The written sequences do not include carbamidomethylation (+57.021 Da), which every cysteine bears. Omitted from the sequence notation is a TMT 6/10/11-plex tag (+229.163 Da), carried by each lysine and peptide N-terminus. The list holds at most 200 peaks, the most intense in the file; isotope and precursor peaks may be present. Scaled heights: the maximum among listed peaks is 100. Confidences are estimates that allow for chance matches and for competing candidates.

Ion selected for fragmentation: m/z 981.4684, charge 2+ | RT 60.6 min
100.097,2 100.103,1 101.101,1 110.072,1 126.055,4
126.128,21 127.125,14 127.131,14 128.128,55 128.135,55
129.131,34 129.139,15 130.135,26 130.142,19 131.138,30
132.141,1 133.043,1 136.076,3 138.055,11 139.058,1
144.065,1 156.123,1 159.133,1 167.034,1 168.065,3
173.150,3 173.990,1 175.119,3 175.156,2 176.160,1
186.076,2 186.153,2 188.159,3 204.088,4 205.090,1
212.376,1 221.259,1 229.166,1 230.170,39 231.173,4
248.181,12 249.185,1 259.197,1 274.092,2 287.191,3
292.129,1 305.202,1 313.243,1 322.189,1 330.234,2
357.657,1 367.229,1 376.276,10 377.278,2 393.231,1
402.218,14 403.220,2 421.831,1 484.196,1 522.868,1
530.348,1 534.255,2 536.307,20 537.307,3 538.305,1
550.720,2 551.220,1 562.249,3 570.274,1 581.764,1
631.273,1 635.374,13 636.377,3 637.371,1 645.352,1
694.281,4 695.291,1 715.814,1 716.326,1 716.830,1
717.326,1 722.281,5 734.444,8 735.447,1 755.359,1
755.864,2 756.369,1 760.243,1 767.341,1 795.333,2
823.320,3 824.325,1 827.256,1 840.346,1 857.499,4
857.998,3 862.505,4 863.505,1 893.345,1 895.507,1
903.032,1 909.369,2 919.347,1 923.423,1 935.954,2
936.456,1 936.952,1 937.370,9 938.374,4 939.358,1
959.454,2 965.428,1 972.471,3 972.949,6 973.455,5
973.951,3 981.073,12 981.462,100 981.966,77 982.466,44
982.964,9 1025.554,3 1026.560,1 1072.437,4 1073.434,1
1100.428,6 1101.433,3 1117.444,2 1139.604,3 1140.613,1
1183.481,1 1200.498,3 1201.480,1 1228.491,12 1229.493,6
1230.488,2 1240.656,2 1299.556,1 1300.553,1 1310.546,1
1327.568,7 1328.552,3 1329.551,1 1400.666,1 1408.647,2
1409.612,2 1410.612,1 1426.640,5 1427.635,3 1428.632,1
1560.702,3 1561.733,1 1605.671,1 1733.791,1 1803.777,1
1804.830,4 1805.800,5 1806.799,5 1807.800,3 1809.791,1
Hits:
1. GDCCTNYQVVCK (99%)
Mods: only the fixed ones | Elemental formula: C75[13C]8H134N20[15N]2O26S3 | Calculated monoisotopic mass: 1960.9211 Da | Precursor error: +0.6 ppm | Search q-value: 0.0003 | Protein match: Autotaxin (ENPP2, A0A8C0YTW1) | Protein's organism: Canis lupus | Observed mass: 1960.922 Da | Order not shown by the fragments: none
Ion assignments:
126.13: tag reporter
127.13: tag reporter
127.13: tag reporter
128.13: tag reporter
128.14: tag reporter
129.13: tag reporter
129.14: tag reporter
130.14: tag reporter
130.14: tag reporter
131.14: tag reporter
132.14: tag reporter isotope
133.04: immonium C(cam)
136.08: immonium Y
230.17: intact tag
231.17: intact tag isotope
259.20: a(1)
287.19: b(1)
292.13: int YQ
376.28: y(1)
377.28: y(1) isotope
402.22: b(2)
403.22: b(2) isotope
534.26: a(3)
536.31: y(2)
537.31: y(2) isotope
562.25: b(3)
635.37: y(3)
636.38: y(3) isotope
694.28: a(4)
722.28: b(4)
734.44: y(4)
735.45: y(4) isotope
795.33: a(5)
823.32: b(5)
824.33: b(5) isotope
862.51: y(5)
863.51: y(5) isotope
909.37: a(6)
919.35: b(6)-H2O
937.37: b(6)
938.37: b(6) isotope
972.47: parent-H2O^2+
972.95: parent-NH3^2+
973.46: parent-NH3^2+ isotope
973.95: parent-NH3^2+ 2nd isotope
981.46: parent^2+
981.97: parent^2+ isotope
982.47: parent^2+ 2nd isotope
982.96: parent^2+ 3rd isotope
1025.55: y(6)
1026.56: y(6) isotope
1072.44: a(7)
1073.43: a(7) isotope
1100.43: b(7)
1101.43: b(7) isotope
1139.60: y(7)
1140.61: y(7) isotope
1200.50: a(8)
1228.49: b(8)
1229.49: b(8) isotope
1230.49: b(8) 2nd isotope
1240.66: y(8)
1310.55: b(9)-NH3
1327.57: b(9)
1400.67: y(9)
1409.61: b(10)-NH3
1410.61: b(10)-NH3 isotope
1426.64: b(10)
1427.64: b(10) isotope
1428.63: b(10) 2nd isotope
1560.70: y(10)

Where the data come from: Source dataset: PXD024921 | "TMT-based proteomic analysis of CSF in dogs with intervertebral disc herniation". Source species: Canis lupus familiaris. Sample details: material: cerebrospinal fluid; multiplexed groups: intervertebral disc herniation and healthy control, with pooled internal standard. Digested with trypsin. Instrument for these spectra: Q Exactive Plus.